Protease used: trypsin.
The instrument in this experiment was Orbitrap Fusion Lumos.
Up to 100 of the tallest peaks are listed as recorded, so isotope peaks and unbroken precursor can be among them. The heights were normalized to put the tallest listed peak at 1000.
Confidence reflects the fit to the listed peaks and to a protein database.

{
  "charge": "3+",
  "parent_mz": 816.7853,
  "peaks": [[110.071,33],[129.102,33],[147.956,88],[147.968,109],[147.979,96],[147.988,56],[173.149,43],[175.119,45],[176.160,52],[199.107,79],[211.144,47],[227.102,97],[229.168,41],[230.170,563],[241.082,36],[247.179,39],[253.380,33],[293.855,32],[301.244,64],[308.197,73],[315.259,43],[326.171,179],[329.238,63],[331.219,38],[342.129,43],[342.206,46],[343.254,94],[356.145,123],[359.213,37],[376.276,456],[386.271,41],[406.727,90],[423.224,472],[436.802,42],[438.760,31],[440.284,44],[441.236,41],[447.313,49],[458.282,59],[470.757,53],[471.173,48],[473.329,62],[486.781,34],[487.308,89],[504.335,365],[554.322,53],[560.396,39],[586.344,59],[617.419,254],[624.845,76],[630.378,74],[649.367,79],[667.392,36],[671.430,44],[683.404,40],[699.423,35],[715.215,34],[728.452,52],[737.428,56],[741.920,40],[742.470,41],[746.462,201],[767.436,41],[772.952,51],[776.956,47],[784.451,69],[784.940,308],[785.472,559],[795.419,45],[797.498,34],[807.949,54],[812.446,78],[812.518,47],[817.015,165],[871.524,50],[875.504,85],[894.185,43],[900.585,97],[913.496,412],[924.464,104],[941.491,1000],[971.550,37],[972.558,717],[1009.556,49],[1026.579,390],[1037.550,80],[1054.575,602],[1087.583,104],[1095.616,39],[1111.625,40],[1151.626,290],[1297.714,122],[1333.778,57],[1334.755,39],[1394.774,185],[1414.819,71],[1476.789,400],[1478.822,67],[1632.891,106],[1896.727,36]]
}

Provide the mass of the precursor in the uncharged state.
The m/z less the proton mass (1.00728), all multiplied by 3, is 2447.334 Da.

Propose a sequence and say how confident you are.
(tmt)-RAPEEELPPLDPEEIQK(tmt) 99%

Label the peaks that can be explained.
mz,ion
199.107,int(PE-CO)
211.144,int(LP)
227.102,int(PE)
230.170,intact tag
308.197,int(LPP)
326.171,int(PLD)
342.129,int(DPE)
342.206,b4²⁺
356.145,int(PEE)
376.276,y1
386.271,b1
406.727,b5²⁺
423.224,int(PPLD)
440.284,b2-NH3
471.173,int(DPEE)
486.781,y6²⁺
487.308,y2-NH3
504.335,y2
617.419,y3
624.845,b9²⁺
649.367,y9²⁺
683.404,b4
728.452,y4-H2O
746.462,y4
784.451,a5
795.419,b5-NH3
812.446,b5
875.504,y5
913.496,a6
924.464,b6-NH3
941.491,b6
972.558,y6
1026.579,a7
1037.550,b7-NH3
1054.575,b7
1087.583,y7
1151.626,b8
1297.714,y9
1394.774,y10
1476.789,b11

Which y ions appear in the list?
y1, y2, y3, y4, y5, y6, y7, y9 and y10.